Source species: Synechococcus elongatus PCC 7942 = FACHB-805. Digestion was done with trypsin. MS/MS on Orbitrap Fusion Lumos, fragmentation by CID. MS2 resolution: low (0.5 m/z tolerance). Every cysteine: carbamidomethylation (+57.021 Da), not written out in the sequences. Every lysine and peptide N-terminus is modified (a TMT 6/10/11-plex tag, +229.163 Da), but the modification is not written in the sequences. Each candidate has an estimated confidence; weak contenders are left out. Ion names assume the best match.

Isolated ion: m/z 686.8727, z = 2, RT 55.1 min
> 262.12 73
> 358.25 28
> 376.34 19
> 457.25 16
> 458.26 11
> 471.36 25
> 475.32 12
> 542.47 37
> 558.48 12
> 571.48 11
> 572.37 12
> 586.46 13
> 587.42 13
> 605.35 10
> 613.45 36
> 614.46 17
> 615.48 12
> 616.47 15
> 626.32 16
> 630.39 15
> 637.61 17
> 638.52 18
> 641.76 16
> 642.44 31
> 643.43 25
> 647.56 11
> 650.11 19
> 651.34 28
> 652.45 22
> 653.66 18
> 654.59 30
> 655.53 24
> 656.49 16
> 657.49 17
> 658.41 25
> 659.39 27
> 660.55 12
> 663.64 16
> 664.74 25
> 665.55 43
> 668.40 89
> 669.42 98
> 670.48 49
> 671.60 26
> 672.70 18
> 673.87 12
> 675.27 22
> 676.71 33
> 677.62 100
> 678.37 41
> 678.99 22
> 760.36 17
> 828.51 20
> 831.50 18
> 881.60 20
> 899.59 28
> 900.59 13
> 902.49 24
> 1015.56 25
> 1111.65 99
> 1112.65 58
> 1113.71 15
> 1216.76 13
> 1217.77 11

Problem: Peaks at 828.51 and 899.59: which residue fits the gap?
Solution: The residue mass of alanine (A) is 71.04, which matches the gap of 71.08.

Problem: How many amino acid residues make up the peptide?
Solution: A total of 12 residues.

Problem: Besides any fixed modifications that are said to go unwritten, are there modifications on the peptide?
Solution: The answer is no.

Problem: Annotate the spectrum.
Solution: 262.12 is y2+ +SR | 760.36 is y8+ | 831.50 is y9+ +A | 902.49 is y10+ +A | 1015.56 is y11+ +L | 358.25 is b1+ +Q | 471.36 is b2+ +L | 542.47 is b3+ +A | 613.45 is b4+ +A | 828.51 is b7+ +AGS | 899.59 is b8+ +A | 1111.65 is b10+ +PD | 457.25 is y4-NH3+ | 881.60 is b8-H2O+ | 677.62 is prec-H2O++ | 614.46 is b4+ M+1 | 900.59 is b8+ M+1 | 1112.65 is b10+ M+1

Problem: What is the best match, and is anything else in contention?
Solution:
- QLAAAGSAPDSR (high, 99%)